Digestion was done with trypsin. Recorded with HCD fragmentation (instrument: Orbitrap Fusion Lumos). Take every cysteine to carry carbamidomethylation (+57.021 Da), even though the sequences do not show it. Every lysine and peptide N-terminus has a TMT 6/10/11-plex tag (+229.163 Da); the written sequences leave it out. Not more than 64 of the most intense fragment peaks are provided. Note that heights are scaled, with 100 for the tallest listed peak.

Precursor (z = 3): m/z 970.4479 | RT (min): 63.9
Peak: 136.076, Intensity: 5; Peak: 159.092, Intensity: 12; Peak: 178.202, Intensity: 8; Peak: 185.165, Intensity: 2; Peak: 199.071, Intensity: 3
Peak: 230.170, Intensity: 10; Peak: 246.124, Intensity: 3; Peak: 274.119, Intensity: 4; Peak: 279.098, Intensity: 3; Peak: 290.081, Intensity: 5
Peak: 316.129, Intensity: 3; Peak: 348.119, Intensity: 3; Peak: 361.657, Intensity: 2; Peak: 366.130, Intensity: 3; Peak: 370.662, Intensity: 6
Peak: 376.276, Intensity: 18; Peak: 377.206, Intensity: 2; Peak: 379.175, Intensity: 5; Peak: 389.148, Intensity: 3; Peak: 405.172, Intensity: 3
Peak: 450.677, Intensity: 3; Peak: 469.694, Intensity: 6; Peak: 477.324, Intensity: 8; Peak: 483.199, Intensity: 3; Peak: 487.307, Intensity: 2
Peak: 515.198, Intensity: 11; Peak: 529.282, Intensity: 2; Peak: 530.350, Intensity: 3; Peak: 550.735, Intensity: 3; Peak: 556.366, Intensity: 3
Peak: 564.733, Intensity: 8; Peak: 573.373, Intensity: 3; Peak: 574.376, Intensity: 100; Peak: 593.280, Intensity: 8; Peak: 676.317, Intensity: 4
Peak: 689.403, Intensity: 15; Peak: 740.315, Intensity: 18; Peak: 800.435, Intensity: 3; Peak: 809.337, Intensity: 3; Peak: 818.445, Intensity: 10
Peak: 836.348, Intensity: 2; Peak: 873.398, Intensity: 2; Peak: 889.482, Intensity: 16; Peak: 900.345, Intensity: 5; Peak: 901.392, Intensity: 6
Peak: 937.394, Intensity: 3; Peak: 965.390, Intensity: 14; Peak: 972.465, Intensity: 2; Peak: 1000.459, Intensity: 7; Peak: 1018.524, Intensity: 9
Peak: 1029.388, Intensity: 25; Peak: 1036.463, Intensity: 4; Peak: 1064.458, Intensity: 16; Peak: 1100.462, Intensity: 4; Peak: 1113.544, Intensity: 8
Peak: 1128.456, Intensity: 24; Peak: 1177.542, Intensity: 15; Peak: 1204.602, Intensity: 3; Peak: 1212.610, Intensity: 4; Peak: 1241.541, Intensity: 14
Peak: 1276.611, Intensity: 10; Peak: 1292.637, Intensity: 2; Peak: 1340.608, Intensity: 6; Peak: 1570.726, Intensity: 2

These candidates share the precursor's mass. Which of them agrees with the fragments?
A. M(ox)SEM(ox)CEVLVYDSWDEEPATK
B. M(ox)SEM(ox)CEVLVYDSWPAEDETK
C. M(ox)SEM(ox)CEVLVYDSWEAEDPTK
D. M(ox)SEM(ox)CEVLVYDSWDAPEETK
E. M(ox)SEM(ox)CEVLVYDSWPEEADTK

Answer: C
Matched ions (b and y): 12 for A, 12 for B, 16 for C, 12 for D and 12 for E.

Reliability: 99%
Assignments: 136.08 imm(Y); 159.09 imm(W); 230.17 intact tag; 246.12 internal SW-CO; 274.12 internal SW; 279.10 internal YD; 290.08 internal CE; 316.13 internal WE; 348.12 internal YDS-H2O; 366.13 internal YDS; 376.28 y1; 377.21 b1; 389.15 internal CEV; 477.32 y2; 529.28 b3-CH4SO; 556.37 y3-H2O; 574.38 y3; 593.28 b3; 676.32 b4-CH4SO; 689.40 y4; 740.32 b4; 800.44 y5-H2O; 818.45 y5; 836.35 b5-CH4SO; 889.48 y6; 900.35 b5; 965.39 b6-CH4SO; 1018.52 y7; 1029.39 b6; 1064.46 b7-CH4SO; 1100.46 a7; 1128.46 b7; 1177.54 b8-CH4SO; 1204.60 y8; 1241.54 b8; 1276.61 b9-CH4SO; 1340.61 b9